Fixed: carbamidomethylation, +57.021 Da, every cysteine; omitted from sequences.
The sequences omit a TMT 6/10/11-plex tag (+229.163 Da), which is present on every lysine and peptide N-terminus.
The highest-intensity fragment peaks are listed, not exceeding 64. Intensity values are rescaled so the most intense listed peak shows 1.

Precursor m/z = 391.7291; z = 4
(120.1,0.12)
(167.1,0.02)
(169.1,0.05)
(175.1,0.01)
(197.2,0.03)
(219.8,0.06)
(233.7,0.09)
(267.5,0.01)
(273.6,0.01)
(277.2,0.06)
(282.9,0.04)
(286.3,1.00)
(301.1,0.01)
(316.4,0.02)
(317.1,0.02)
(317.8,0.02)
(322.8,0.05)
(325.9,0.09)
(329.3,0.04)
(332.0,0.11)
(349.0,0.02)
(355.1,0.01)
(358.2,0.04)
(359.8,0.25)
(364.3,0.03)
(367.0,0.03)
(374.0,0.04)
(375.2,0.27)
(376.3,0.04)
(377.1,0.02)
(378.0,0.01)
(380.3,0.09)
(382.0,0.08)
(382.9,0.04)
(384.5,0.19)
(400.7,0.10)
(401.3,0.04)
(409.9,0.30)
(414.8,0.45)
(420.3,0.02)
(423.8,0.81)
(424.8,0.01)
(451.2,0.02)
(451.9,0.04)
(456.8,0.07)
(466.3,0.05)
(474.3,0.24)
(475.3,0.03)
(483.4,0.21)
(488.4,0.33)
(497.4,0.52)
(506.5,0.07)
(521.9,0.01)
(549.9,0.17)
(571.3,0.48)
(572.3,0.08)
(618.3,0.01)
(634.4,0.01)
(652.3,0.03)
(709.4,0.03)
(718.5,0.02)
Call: VHSVGHFPVSIR [99%]
PTMs: only the fixed ones | Theoretical neutral mass: 1562.8884 Da | Mass error: -0.7 ppm | Protein: SLAIN motif-containing protein 1 (SLAIN1, Q8ND83) | Protein positions: 460-471 | Species: Homo sapiens | Observed mass: 1562.887 Da | Order not fixed by the main ion series: S10-R12
Fragment assignments:
- 120.1: immonium F
- 233.7: b2^2
- 286.3: y5^2 or y7^3
- 329.3: b1
- 332.0: b7^3 or y9-H2O^3
- 359.8: y6^2
- 375.2: y3
- 376.3: y3 M+1
- 414.8: b6-H2O^2
- 423.8: b6^2
- 456.8: y8^2
- 466.3: b2
- 474.3: y4
- 475.3: y4 M+1
- 488.4: b7-H2O^2
- 497.4: b7^2
- 506.5: y9^2
- 549.9: y10^2
- 571.3: y5
- 572.3: y5 M+1
- 652.3: b4
- 709.4: b5

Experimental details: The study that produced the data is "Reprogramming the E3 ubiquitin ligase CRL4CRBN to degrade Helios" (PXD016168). The analysed material came from Homo sapiens. Conditions of this sample: run type: fraction series; strain: Jurkat; material: cells; health: T-cell acute lymphoblastic leukemia cell line; time: 4 hours; tmt channels: vehicle (DMSO) x3, ALV1 1 µM, ALV2 1 µM; fraction: 5. Enzyme: trypsin. Which instrument and fragmentation? Orbitrap Fusion Lumos and CID. Fragments were measured at unit resolution, so match them within 0.5 m/z.